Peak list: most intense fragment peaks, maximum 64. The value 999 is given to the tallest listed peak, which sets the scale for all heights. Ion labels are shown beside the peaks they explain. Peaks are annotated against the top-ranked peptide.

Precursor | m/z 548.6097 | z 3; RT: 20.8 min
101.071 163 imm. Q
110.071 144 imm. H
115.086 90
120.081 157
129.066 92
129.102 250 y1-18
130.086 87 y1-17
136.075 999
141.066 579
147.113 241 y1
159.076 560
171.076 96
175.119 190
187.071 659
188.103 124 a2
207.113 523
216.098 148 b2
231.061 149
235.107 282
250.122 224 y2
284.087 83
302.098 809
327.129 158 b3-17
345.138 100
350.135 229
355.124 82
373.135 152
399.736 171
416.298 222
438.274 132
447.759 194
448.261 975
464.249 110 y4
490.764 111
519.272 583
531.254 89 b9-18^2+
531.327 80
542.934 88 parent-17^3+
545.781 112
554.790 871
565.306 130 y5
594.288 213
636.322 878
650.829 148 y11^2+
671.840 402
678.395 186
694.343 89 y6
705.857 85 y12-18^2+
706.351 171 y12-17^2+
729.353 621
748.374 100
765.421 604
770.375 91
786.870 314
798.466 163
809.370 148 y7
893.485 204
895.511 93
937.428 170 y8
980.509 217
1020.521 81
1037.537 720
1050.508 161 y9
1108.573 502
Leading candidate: NTQLHLQDETTICK (secure)
PTMs: none | Explained intensity: 17% | Backbone bonds with an ion: 10 of 13 | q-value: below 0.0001 | Protein match: methylmalonyl-CoA mutase (Amuc_1983, B2UNS8) | Protein positions: 376-389 | Protein's organism: Akkermansia muciniphila | Residues the ladder does not order: N1-T2, L4-H5, T11-I12
Further peaks fit a co-eluting peptide: ADDAYAGSQSFDRLK [z=3] - b2 187.07, b3 302.10, b4 373.14, y3 416.30, y4 531.33, y5 678.40, y6 765.42, y7 893.49, y8 980.51, y9 1037.54, y10 1108.57

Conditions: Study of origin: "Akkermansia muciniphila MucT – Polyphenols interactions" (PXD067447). Sample from Akkermansia muciniphila ATCC BAA-835. Sample conditions: strain: MucT (ATCC BAA-835); material: cells; medium: basal medium; treatment: vehicle control; time: 21 h. Enzyme used for proteolysis: trypsin. Recorded with HCD fragmentation (instrument: Orbitrap Exploris 480).